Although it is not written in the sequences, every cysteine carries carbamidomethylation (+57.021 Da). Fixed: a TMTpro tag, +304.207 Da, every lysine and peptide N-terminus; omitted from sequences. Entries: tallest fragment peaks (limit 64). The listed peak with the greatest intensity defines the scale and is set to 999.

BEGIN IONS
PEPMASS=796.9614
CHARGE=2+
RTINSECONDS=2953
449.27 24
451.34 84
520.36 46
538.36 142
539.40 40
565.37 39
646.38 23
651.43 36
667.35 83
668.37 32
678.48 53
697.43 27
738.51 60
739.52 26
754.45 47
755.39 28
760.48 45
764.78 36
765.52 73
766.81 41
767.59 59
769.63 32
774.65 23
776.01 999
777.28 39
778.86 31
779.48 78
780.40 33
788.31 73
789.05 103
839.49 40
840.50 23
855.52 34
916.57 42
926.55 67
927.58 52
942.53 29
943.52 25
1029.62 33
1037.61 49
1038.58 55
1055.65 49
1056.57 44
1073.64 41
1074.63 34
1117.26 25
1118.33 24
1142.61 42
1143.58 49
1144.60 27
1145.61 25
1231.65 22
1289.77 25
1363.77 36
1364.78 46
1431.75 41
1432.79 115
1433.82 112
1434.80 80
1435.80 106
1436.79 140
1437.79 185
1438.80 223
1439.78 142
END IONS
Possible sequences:
1. GSAFSTSISK, probability 99%
PTMs: only the fixed ones; Elemental formula: C58[13C]14H119N13[15N]4O22; Mass error: +1.0 ppm; Matched intensity: 22%; Protein: Phenylalanine--tRNA ligase alpha subunit (FARSA, Q9Y285); Protein positions: 178-187; Taxon: Homo sapiens; Measured neutral mass: 1591.908 Da; Residues whose order the peaks leave open: none
Identified fragments: 538.36 [y2], 451.34 [y1], 667.35 [b4], 926.55 [y6], 738.51 [y4], 1037.61 [b8-H2O], 754.45 [b5], 1142.61 [b9], 1073.64 [y7], 839.49 [y5], 539.40 [y2 iso1], 651.43 [y3], 855.52 [b6], 1074.63 [y7 iso1], 668.37 [b4 iso1], 942.53 [b7], 755.39 [b5 iso1], 739.52 [y4 iso1], 449.27 [b2], 840.50 [y5 iso1], 1231.65 [y9]

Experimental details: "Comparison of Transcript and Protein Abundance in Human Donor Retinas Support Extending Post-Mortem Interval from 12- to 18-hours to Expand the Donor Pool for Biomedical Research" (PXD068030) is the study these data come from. Sample species: Homo sapiens. Sample details: material: retina (macular punch inferior to fovea); mixed in multiplex: post-mortem interval 12 h and 18 h, 7 donors; fraction: high pH fraction 28% acetonitrile. enzyme=trypsin. Acquired on Orbitrap Eclipse with CID. Fragments were measured at unit resolution, so match them within 0.5 m/z.